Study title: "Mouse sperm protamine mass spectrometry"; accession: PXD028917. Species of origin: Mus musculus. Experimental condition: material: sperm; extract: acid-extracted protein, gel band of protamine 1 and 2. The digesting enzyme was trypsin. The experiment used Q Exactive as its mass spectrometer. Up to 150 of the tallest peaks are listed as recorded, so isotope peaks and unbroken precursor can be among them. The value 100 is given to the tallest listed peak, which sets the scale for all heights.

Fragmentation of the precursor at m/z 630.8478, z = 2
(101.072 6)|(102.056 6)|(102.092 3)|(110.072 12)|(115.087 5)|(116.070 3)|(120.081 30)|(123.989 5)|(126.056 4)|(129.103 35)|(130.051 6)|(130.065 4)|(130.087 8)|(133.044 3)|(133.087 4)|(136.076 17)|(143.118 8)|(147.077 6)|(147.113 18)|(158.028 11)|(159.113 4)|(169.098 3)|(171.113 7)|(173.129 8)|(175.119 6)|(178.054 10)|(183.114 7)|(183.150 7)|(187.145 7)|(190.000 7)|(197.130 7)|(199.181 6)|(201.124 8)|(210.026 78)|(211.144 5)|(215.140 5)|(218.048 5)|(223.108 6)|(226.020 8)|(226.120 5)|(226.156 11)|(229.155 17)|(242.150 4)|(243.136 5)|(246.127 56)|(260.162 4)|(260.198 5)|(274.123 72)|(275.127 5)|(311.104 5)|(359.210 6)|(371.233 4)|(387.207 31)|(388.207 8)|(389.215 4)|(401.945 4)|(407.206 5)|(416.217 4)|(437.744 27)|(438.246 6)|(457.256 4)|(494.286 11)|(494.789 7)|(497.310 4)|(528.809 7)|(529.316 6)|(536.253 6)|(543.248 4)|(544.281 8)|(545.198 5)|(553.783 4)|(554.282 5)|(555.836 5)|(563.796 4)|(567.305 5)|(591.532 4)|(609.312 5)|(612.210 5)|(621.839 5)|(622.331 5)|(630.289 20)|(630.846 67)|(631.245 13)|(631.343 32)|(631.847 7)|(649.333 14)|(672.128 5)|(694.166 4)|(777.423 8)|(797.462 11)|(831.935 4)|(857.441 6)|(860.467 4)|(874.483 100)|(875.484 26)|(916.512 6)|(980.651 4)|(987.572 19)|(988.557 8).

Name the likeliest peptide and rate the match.
C[+57.0215]LLPKIETMR
Conf.: secure

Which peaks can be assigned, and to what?
102.056 [E immonium], 133.044 [a1], 175.119 [y1], 183.150 [int. LP-28], 211.144 [int. LP], 215.140 [int. IE-28], 226.156 [int. PK], 243.136 [int. IE], 246.127 [a2], 274.123 [b2], 275.127 [b2 M+1], 359.210 [a3], 387.207 [b3], 388.207 [b3 M+1], 389.215 [y6^2], 407.206 [y3], 437.744 [y7^2], 438.246 [y7^2 M+1], 494.286 [y8^2], 494.789 [y8^2 M+1], 536.253 [y4], 621.839 [prec-18^2], 622.331 [prec-17^2], 630.846 [prec^2], 631.343 [prec^2 M+1], 631.847 [prec^2 M+2], 649.333 [y5], 777.423 [y6], 874.483 [y7], 875.484 [y7 M+1], 987.572 [y8]